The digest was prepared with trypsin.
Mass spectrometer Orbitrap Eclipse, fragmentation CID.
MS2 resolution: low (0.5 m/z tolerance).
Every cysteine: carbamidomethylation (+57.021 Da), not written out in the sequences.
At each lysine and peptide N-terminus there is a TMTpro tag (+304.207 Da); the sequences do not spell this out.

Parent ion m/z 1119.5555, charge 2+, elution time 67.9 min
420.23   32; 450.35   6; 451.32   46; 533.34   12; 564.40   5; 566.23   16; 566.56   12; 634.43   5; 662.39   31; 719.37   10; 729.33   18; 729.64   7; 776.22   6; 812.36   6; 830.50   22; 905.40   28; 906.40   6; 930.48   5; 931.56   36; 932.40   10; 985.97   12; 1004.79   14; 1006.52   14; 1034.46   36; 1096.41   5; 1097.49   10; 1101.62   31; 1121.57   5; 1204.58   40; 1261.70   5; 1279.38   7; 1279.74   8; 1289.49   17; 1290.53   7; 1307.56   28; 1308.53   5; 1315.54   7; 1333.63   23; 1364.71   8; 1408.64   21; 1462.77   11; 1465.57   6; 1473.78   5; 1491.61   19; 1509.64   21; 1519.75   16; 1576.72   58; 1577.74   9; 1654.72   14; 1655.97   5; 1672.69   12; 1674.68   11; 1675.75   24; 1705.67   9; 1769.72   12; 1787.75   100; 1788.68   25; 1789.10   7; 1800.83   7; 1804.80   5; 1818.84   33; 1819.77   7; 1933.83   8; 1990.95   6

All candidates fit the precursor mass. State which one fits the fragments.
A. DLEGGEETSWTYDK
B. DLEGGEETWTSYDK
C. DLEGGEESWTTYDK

Answer: C (DLEGGEESWTTYDK). The counts of b and y ions that match are 22 for A, 20 for B and 25 for C.

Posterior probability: 99%
Peak annotations: {"1787.75": "b13", "1576.72": "y11", "451.32": "y1", "1204.58": "y7", "931.56": "y5", "1034.46": "b7", "1818.84": "y13", "420.23": "b1", "662.39": "b3", "905.40": "b6", "1307.56": "b9", "1788.68": "b13 isotope", "1333.63": "y8", "830.50": "y4", "1509.64": "b11", "1408.64": "b10", "1491.61": "b11-H2O", "729.33": "y3", "1289.49": "b9-H2O", "566.23": "y2", "1519.75": "y10", "1006.52": "a7", "1654.72": "b12-H2O", "1769.72": "b13-H2O", "1672.69": "b12", "533.34": "b2", "1462.77": "y9", "719.37": "b4", "932.40": "y5 isotope", "1705.67": "y12", "1577.74": "y11 isotope", "1819.77": "y13 isotope", "1315.54": "y8-H2O", "1290.53": "b9-H2O isotope", "1800.83": "y13-H2O", "812.36": "y4-H2O", "906.40": "b6 isotope", "634.43": "a3", "1121.57": "b8", "1308.53": "b9 isotope"}